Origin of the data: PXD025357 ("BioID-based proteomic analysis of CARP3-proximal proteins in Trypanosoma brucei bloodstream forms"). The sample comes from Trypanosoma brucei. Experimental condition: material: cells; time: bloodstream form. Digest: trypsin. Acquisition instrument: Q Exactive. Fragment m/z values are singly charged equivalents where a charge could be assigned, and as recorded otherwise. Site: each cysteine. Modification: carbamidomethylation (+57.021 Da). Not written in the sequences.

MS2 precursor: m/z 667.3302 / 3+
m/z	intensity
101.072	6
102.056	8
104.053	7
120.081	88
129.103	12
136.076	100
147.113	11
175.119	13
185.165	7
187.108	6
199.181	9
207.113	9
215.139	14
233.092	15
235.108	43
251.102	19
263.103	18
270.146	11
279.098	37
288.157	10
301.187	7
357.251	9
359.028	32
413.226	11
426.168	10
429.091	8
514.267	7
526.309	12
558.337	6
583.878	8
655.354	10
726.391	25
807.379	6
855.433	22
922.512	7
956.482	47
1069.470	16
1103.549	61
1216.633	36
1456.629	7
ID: YDFATSVLFTEAELHTR, probability 99%
PTMs: none
Formula: C91H134N22O29
Monoisotopic mass: 1998.9687 Da
Mass error: +0.0 ppm
Intensity explained: 74%
Backbone bonds with an ion: 11 of 16
Protein match: Hypoxanthine-guanine phosphoribosyltransferase (HGPRT, Q07010)
Organism: Trypanosoma brucei
Measured neutral mass: 1998.969 Da
Order not fixed by the main ion series: Y1-D2, A4-V7, H15-T16
Fragment matches:
imm(E)	102.056
imm(F)	120.081
imm(Y)	136.076
y1	175.119
internal SV	187.108
internal DF-CO	235.108
a2	251.102
internal DF	263.103
internal TSV-H2O	270.146
b2	279.098
internal TSV	288.157
y3	413.226
b3	426.168
y4	526.309
y5	655.354
y6	726.391
y7	855.433
y8	956.482
y9	1103.549
y10	1216.633